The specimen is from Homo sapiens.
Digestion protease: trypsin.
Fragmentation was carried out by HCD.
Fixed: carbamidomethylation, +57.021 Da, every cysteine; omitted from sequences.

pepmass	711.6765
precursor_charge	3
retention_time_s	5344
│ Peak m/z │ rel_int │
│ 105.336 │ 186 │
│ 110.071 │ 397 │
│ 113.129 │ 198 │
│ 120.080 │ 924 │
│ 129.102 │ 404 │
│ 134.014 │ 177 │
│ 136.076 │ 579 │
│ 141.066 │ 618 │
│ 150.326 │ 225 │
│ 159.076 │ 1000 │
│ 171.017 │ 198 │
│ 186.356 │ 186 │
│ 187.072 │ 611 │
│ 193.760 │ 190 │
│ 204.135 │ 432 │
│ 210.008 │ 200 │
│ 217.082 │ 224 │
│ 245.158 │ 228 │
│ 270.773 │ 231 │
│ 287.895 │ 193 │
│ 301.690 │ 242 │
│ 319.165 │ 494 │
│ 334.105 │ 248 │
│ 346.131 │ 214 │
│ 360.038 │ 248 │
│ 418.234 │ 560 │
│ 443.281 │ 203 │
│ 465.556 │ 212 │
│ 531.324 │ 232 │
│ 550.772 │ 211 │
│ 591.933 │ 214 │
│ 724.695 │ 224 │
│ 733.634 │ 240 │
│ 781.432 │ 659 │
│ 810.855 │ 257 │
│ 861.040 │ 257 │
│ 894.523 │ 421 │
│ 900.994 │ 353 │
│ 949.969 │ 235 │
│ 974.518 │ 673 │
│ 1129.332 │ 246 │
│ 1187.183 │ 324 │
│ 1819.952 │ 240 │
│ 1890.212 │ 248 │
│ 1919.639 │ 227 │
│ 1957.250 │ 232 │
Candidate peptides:
1) GEM[Oxidation]TDLYHYIISYIVDGK - 0.90
PTMs: oxidation on M3
Matched intensity: 32%
Bonds covered: 6 of 17
Source protein: Pregnancy-specific beta-1-glycoprotein 9 (PSG9, Q00887)
Species: Homo sapiens
Neutral mass: 2132.008 Da
Peak identities: immonium H = 110.071 | y1-H2O = 129.102 | immonium Y = 136.076 | a2 = 159.076 | b2 = 187.072 | y2 = 204.135 | y3 = 319.165 | b3 = 334.105 | y4 = 418.234 | y5 = 531.324